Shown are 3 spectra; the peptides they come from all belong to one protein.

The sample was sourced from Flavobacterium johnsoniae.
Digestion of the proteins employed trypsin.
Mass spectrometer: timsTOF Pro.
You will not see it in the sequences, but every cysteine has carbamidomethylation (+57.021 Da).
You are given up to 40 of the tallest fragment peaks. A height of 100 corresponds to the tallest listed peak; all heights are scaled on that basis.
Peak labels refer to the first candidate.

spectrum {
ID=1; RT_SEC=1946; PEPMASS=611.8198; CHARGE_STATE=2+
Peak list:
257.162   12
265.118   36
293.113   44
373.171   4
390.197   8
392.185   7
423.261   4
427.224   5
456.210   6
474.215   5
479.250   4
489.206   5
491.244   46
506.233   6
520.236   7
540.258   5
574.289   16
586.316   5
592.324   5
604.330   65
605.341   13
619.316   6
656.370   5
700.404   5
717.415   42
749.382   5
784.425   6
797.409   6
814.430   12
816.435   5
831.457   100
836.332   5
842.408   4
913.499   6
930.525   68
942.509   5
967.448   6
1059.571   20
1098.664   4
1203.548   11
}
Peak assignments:
831.46	y7
930.53	y8
604.33	y5
491.24	y4
293.11	b2
717.42	y6
265.12	a2
1059.57	y9
257.16	y2-H2O
814.43	y7-NH3
390.20	y3
392.19	b3
506.23	b4
619.32	b5
913.50	y8-NH3
474.22	y4-NH3
489.21	b4-NH3
586.32	y5-H2O
373.17	y3-NH3
Likeliest peptide: YEVNLLTDQK
Assignment confidence: confident, 99%

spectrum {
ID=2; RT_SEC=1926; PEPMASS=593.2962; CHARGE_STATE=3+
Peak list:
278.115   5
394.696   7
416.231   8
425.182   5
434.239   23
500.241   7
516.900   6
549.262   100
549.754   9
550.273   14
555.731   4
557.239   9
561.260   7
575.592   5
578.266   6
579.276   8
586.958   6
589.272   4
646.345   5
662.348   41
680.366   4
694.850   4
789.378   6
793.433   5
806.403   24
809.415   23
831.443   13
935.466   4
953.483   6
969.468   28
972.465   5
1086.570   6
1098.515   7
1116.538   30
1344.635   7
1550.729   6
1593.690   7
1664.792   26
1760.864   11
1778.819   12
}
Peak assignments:
549.26	y5
662.35	y6
1116.54	b9
969.47	b8
1664.79	y14
806.40	b7
434.24	y4
809.42	y7
416.23	y4-H2O
394.70	b7-H2O 2+
1344.64	b11
1098.52	b9-H2O
789.38	b7-NH3
1550.73	y13
278.12	int NY
Likeliest peptide: INYKGETYFIDATSR
Assignment confidence: confident, 99%

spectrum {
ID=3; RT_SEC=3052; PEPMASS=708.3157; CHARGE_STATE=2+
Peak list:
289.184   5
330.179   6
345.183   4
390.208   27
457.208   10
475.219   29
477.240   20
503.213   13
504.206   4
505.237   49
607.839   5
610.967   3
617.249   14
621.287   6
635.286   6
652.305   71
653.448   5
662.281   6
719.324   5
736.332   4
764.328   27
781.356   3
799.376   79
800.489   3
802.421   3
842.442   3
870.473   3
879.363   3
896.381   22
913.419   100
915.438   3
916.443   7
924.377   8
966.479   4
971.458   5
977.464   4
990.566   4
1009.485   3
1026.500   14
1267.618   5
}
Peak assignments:
913.42	y7
799.38	y6
652.31	y5
505.24	y4
475.22	a4
390.21	y3
764.33	b6
896.38	y7-NH3
617.25	b5
1026.50	y8
503.21	b4
457.21	y7 2+
635.29	y5-NH3
736.33	a6
781.36	y6-H2O
1009.49	y8-NH3
Likeliest peptide: [-17.0265]-QDYINFFDTNR
Assignment confidence: confident, 99%

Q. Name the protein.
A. DUF3857 domain-containing protein (SAMN05444388_101365, A0A1M5GDM5).

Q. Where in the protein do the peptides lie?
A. QDYINFFDTNR (231-241), INYKGETYFIDATSR (383-397), YEVNLLTDQK (574-583).

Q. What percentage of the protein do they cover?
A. covered=36; length=673 residues; coverage=5%